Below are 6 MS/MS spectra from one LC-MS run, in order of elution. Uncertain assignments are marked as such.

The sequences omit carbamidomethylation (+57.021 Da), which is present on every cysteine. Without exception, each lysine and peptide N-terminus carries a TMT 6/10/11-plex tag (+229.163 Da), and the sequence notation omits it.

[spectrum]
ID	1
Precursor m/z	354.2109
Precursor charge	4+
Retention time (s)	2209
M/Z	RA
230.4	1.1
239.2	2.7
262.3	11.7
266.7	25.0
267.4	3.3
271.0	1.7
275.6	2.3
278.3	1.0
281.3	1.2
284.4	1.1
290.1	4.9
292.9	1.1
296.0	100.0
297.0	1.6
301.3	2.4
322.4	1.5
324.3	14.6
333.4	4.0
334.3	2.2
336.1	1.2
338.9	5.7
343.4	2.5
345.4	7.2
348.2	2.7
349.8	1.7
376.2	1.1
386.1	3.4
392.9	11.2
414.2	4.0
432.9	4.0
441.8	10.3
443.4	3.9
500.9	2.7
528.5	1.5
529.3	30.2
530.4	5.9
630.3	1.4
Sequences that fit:
* ALDTHDKR, 95%
Elemental formula: C55[13C]8H106N16[15N]2O18
Matched peaks:
266.7 y2^2
324.3 y3^2
392.9 y4^2
262.3 y4^3
443.4 y5^2
296.0 y5^3
500.9 y6^2
301.3 b1
529.3 b3
441.8 b6^2
530.4 b3 iso1

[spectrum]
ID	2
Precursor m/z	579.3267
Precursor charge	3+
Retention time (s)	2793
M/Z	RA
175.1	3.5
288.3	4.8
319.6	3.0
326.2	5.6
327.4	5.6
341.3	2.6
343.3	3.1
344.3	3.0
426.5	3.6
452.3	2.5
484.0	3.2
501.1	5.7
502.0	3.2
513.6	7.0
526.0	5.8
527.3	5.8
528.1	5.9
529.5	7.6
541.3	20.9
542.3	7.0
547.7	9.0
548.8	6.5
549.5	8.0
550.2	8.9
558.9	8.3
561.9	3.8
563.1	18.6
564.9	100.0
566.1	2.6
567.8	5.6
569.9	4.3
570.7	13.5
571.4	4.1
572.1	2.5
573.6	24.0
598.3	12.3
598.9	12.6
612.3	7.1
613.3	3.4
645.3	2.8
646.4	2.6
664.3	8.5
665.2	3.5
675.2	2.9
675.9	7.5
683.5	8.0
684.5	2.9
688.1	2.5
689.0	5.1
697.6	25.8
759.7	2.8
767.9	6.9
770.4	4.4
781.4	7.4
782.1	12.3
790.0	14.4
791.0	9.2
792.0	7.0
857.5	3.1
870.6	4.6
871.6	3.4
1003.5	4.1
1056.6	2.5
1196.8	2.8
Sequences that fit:
* RPPTPTSSAAPTPAR, 99%
Elemental formula: C72[13C]4H127N22[15N]O23
Matched peaks:
175.1 y1
343.3 y3
541.3 y5
612.3 y6
683.5 y7
770.4 y8
857.5 y9
675.9 y14^2
484.0 b7^2
527.3 b8^2
563.1 b9^2
598.3 b10^2
697.6 b12^2
781.4 b14^2
664.3 b4-17
573.6 precursor-18^3
542.3 y5 iso1
613.3 y6 iso1
665.2 b4-17 iso1
684.5 y7 iso1

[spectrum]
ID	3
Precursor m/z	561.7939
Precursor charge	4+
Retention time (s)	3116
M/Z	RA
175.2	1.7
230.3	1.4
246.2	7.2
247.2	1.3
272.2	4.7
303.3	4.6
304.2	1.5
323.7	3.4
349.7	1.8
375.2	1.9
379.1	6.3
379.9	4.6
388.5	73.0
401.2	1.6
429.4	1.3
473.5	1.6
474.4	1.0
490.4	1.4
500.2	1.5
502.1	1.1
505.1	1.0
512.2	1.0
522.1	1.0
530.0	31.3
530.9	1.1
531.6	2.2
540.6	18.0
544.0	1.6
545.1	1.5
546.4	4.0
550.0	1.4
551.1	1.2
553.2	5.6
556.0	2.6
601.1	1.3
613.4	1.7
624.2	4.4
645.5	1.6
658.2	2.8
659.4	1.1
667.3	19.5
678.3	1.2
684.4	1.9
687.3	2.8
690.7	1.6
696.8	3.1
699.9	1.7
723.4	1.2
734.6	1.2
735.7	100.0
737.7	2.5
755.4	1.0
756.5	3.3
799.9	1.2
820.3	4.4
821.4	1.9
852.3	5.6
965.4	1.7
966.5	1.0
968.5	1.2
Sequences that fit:
* QAALAAVNTERDERDEAR, 99%
Elemental formula: C88[13C]4H155N30[15N]O34
Matched peaks:
246.2 y2
323.7 y5^2
388.5 y6^2
735.7 b12^2
667.3 b5-17 or b16^3

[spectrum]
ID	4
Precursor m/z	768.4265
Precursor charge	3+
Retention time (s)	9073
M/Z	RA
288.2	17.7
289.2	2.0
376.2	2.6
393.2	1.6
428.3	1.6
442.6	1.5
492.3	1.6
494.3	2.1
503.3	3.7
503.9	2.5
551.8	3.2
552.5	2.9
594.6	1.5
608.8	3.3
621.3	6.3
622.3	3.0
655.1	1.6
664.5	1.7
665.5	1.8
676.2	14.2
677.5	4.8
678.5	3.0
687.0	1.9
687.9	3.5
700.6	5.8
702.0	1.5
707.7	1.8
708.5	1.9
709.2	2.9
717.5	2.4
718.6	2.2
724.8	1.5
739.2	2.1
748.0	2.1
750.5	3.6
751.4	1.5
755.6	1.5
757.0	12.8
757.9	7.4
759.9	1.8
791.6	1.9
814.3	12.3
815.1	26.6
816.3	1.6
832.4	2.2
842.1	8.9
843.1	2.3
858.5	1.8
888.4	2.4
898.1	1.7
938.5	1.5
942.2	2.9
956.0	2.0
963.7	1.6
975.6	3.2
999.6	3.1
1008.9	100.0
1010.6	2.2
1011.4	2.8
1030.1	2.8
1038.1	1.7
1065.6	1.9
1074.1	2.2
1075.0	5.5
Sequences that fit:
* YVEPIRDLIALDSWDLR, 98%
Elemental formula: C103[13C]4H168N25[15N]O30
Matched peaks:
288.2 y2
676.2 y5
975.6 y8
842.1 y14^2
956.0 y16^2
621.3 b3
494.3 b6^2
551.8 b7^2
757.0 b11^2
814.3 b12^2
1008.9 b15^2
622.3 b3 iso1

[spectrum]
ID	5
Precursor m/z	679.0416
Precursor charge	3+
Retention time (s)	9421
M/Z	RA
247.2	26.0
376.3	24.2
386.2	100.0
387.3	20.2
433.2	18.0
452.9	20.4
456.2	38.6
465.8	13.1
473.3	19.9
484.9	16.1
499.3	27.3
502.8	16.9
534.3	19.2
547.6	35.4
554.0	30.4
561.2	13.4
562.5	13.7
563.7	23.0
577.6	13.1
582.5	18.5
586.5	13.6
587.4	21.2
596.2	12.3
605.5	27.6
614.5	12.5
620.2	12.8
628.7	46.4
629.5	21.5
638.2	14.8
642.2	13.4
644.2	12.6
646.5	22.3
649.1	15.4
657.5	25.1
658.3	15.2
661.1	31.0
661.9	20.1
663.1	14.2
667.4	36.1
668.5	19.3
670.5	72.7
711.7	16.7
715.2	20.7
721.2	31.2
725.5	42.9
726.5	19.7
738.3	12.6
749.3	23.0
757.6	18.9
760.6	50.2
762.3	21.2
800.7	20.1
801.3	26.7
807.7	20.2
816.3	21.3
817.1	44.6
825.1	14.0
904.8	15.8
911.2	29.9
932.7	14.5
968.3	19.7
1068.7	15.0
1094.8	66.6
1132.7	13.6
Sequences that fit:
* DLVSLFYGPDLSIPNR, 85%
Elemental formula: C91[13C]4H148N21[15N]O27
Matched peaks:
386.2 y3
499.3 y4
586.5 y5
456.2 y8^2
484.9 y9^2
757.6 b5
725.5 b11^2
554.0 b8-18^2
387.3 y3 iso1

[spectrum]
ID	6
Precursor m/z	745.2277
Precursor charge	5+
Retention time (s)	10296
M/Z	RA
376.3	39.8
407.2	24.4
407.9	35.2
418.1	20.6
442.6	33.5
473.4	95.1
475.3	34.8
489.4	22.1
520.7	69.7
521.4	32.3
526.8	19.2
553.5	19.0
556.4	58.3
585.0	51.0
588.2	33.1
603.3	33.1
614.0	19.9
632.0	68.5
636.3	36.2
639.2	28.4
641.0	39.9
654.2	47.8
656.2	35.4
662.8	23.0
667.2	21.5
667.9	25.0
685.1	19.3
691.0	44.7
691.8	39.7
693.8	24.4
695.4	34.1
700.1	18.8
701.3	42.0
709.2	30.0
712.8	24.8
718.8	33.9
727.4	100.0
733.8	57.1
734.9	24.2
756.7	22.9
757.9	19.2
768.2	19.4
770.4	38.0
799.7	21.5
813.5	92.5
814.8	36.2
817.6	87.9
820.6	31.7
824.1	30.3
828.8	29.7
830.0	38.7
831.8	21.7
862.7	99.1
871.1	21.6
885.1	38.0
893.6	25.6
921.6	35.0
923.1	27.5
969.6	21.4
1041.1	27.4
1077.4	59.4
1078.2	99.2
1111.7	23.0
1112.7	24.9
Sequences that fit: unassigned

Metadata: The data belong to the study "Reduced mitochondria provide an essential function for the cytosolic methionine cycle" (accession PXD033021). This one is from Paratrimastix pyriformis. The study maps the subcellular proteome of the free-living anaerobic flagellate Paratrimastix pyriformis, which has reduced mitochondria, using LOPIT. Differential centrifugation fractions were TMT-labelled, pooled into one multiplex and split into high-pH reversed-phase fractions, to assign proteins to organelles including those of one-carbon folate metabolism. The sample: material: cells; tmt channels: differential centrifugation subcellular fractions (LOPIT). The peptides come from proteins digested with trypsin. The instrument in this experiment was Orbitrap Fusion; ions were fragmented by CID. Fragment m/z values are accurate only to about 0.5.